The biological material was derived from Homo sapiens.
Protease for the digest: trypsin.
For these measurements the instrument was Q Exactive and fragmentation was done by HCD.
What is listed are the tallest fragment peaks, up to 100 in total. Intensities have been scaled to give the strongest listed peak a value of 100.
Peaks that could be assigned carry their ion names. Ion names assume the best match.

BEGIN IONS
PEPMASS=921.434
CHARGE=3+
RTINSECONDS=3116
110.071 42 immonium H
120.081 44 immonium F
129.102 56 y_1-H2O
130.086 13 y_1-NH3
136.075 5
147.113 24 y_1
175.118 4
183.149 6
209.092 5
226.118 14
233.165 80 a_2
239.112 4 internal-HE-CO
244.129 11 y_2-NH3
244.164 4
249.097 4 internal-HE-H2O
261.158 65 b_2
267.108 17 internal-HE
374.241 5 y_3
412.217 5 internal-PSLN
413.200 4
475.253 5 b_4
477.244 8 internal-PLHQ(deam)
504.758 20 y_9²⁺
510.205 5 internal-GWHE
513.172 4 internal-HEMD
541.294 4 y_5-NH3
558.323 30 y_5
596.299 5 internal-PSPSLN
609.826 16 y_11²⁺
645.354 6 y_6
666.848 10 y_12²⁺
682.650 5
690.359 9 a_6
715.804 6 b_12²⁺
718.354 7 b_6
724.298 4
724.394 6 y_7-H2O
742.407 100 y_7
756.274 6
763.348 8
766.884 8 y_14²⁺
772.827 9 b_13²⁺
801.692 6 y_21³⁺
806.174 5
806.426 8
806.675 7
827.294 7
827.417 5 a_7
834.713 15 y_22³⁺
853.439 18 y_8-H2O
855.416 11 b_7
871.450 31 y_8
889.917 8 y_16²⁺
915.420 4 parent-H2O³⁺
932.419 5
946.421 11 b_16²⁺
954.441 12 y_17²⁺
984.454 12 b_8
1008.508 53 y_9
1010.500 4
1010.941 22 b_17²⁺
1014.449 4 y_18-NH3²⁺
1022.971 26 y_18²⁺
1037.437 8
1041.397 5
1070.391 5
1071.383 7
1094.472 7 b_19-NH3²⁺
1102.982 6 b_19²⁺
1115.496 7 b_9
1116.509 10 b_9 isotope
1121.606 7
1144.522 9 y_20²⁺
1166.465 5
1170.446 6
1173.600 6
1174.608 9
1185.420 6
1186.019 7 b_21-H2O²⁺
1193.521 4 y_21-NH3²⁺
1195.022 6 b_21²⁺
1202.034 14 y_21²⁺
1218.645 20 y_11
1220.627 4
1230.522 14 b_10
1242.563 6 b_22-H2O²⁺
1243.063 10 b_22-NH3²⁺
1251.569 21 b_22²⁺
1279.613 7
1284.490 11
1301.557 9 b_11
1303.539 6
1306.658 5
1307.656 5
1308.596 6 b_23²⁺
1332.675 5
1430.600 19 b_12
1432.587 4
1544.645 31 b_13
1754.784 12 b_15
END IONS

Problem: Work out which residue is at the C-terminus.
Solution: K = lysine.

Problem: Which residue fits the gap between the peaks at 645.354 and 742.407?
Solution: The residue mass of proline (P) is 97.053, which matches the gap of 97.053.

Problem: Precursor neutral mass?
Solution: The value is 2761.280 Da, the product of (m/z − 1.00728) and 3.

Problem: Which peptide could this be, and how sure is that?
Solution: FIVDGWHEMDAENPLHQ(deam)PSPSLNK
ID confidence: very strong